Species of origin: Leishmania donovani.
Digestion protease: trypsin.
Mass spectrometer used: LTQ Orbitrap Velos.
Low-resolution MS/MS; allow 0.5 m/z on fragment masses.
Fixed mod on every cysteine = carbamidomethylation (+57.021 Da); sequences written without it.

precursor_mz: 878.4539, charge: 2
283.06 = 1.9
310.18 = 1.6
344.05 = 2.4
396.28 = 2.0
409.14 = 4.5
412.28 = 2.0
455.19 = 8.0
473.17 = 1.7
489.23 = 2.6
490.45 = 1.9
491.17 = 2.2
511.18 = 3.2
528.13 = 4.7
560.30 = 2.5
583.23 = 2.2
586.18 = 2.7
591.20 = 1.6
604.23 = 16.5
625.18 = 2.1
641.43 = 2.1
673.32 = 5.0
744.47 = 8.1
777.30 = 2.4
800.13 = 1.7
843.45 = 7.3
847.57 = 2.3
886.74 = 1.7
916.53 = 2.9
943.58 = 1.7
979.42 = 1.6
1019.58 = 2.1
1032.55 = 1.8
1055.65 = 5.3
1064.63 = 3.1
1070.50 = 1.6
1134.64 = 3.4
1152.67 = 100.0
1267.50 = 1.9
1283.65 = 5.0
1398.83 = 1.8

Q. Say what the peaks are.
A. 489.23: y4; 560.30: y5 +A; 744.47: y7 +AL; 843.45: y8 +V; 1055.65: y10 +PD; 1152.67: y11 +P; 1283.65: y12 +M; 473.17: b4; 604.23: b5 +M; 1267.50: b12; 1134.64: y11-H2O; 455.19: b4-H2O; 586.18: b5-H2O

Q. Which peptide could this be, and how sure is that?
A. EDLDMPPDVALATQIK 99%

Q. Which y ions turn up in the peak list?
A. y4, y5, y7, y8, y10, y11 and y12.

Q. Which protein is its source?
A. Eukaryotic translation initiation factor 5A (A4GVE9), residues 120 to 135.